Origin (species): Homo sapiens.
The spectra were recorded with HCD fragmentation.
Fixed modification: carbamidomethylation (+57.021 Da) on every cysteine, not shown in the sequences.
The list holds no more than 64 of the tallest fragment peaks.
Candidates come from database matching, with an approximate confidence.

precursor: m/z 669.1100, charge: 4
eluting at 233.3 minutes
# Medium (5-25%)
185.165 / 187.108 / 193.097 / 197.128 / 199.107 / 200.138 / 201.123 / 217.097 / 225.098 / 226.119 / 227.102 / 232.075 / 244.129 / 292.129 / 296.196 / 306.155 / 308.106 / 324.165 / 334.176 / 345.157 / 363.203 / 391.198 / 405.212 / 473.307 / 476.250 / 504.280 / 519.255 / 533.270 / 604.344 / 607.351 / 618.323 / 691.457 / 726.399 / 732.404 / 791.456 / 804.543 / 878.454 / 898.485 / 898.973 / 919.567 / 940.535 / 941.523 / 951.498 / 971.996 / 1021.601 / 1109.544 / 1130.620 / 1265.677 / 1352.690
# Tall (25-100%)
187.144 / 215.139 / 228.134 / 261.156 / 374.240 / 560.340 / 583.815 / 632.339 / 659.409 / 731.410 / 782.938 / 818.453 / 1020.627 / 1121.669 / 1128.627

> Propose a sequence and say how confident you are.
VAGYIAGVFCAIVSHPADSVVSVLNK
Estimated confidence: high

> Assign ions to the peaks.
* 1128.63 = y11
* 560.34 = y5
* 632.34 = b7
* 659.41 = y6
* 261.16 = y2
* 818.45 = y16^2
* 731.41 = b8
* 782.94 = y15^2
* 228.13 = b3
* 374.24 = y3
* 726.40 = y14^2
* 363.20 = a4
* 391.20 = b4
* 972.00 = y18^2
* 345.16 = int CAI
* 504.28 = b5
* 225.10 = int SH
* 405.21 = int AGYI
* 232.08 = int CA
* 292.13 = int AGY
* 1265.68 = y12
* 473.31 = y4
* 604.34 = a7
* 324.17 = int VSH
* 308.11 = int FC
* 1109.54 = b11
* 334.18 = int GYI
* 187.11 = int VS
* 200.14 = a3
* 244.13 = y2-17
* 306.16 = int HPA

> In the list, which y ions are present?
y2, y3, y4, y5, y6, y11, y12, y14, y15, y16 and y18.